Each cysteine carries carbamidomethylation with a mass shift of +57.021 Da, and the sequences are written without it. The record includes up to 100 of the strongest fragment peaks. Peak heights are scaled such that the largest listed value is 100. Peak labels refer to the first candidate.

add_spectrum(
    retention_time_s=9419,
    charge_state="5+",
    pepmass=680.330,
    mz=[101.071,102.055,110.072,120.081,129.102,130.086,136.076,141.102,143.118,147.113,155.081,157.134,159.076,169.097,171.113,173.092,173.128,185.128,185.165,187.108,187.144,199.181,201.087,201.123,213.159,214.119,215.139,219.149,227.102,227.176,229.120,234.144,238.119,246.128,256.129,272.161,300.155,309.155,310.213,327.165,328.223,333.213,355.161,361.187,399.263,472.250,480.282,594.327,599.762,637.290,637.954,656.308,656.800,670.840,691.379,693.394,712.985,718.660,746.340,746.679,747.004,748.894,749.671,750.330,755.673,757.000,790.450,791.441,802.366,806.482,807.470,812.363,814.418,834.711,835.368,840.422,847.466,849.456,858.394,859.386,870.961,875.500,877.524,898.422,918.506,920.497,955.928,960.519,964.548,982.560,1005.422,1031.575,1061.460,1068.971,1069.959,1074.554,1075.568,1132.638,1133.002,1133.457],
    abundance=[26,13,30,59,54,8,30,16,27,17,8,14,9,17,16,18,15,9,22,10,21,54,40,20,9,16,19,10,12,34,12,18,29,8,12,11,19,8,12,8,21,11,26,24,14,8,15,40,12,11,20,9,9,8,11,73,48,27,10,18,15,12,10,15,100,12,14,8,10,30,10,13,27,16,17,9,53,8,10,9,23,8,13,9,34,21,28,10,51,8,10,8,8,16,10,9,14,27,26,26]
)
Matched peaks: [(101.07, "Q immonium"), (102.06, "E immonium"), (110.07, "H immonium"), (120.08, "b2-H2O++"), (129.10, "y1-H2O"), (130.09, "y1-NH3"), (147.11, "y1"), (234.14, "y2"), (238.12, "PAS-H2O internal"), (256.13, "PAS internal"), (272.16, "SAI internal"), (327.17, "PASA internal"), (333.21, "y3"), (355.16, "PEQ internal"), (361.19, "VNF internal"), (472.25, "b5"), (480.28, "y4"), (594.33, "y5"), (599.76, "b11++"), (656.31, "b12++"), (693.39, "y6"), (712.99, "b19+++"), (755.67, "b20+++"), (802.37, "b8"), (806.48, "y7"), (877.52, "y8"), (898.42, "b16++"), (955.93, "b17++"), (964.55, "y9"), (1061.46, "b10"), (1068.97, "b19++"), (1132.64, "y11"), (1133.00, "b20++")]
Possible identities:
* KQGSATDNVCHLFAEHDPEQPASAIVNFVSK as its M+1 isotope - 0.85
Elemental formula: C147H226N42O49S
Theoretical neutral mass: 3395.6205 Da
Share of listed intensity explained: 44%
Organism: Homo sapiens
Neutral mass: 3396.614 Da (M+1 peak)
Order not fixed by the main ion series: K1-A5, T6-N8, V9-C10, F13-H16, P18-E19, P21-A22

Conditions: This sample is of Homo sapiens origin. Sample details: material: formalin-fixed paraffin-embedded tumor tissue; clinical group: diffuse large B-cell lymphoma; mixed: patient tumor and super-SILAC cell line standard; extract: tryptic peptides, strong anion exchange fractionation. Digestion enzyme: trypsin. Precursors were fragmented using HCD.